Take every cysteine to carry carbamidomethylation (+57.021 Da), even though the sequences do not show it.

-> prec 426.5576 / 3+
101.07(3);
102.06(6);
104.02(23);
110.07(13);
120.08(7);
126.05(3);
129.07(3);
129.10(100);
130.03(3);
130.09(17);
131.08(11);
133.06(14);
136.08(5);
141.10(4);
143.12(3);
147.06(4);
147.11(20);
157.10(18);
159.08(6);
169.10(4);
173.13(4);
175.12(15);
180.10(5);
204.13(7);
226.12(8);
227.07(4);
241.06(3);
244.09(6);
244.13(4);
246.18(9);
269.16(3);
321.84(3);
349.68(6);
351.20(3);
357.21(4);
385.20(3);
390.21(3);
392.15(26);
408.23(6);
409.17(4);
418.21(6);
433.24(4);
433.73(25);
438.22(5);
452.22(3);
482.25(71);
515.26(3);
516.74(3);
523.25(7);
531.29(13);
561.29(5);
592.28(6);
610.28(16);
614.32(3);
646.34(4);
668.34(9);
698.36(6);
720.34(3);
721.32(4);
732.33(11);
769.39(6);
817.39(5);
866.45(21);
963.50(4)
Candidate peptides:
  GVSAPPAHQASGAK (99%)
Molecular formula: C54H88N18O18
Taxon: Mus musculus
Residues whose order the peaks leave open: G1-V2, A10-A13
Annotation: 129.10 [a2+], 482.25 [y10++], 433.73 [y9++], 866.45 [y9+], 147.11 [y1+], 157.10 [b2+], 130.09 [y1-NH3+], 110.07 [imm. H], 131.08 [internal SA-CO], 226.12 [b3-H2O+], 592.28 [internal PAHQAS], 698.36 [y7+], 159.08 [internal SA], 349.68 [y7++], 769.39 [y8+], 561.29 [y6+], 141.10 [internal AP-CO], 433.24 [y5+], 244.13 [b3+], 963.50 [y10+], 169.10 [internal AP], 101.07 [imm. Q], 129.07 [internal GA], 385.20 [y8++]
Probably mixed in: DQSDGFGK, 2+, precursor 427.19. Ions: 204.13 [y2+], 244.09 [b2+], 351.20 [y3+], 408.23 [y4+], 523.25 [y5+], 610.28 [y6+]

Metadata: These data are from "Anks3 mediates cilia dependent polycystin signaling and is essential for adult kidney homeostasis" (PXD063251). organism=Mus musculus. Sample conditions: strain: Pkd1 flox/flox; Pax8rtTA; TetOCre; material: primary kidney cell culture; extract: anti-Anks3 immunoprecipitate, 75 kDa gel band. Proteolysis: trypsin. Instrument: Q Exactive Plus.